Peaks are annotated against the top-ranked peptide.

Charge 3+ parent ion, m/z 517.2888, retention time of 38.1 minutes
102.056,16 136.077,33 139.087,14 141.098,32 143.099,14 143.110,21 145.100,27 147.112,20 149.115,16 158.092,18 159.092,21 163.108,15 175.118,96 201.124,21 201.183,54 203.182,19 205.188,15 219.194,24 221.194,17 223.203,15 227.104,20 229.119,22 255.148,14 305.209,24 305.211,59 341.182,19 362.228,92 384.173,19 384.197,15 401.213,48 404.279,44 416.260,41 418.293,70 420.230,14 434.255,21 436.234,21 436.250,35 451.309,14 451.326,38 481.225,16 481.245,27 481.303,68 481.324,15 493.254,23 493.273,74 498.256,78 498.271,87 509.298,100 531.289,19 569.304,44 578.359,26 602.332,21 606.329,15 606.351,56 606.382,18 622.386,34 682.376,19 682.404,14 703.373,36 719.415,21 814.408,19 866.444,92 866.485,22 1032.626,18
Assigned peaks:
mz,ion
175.118,y1
416.260,y3
531.289,y4
602.332,y5
703.373,y6
436.250,b1
493.273,b2
606.351,b3
158.092,y1-NH3
814.408,y7-NH3
578.359,a3
305.211,tag ion
Candidate: [+304.2054]-MGLIQTADQLR
How sure: 99%
Precursor error: -10.0 ppm | Matched intensity: 24% | Bonds covered: 8 of 10 | Protein: Tyrosine-protein phosphatase non-receptor type (PTPN1, A0ABI7ZI89) | Protein's organism: Felis catus

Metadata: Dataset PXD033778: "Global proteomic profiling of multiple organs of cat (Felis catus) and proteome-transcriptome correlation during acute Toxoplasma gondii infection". The biological material was derived from Felis catus. The sample: time: 7 days post-infection. Digestion of the proteins employed trypsin. Run on TripleTOF 5600.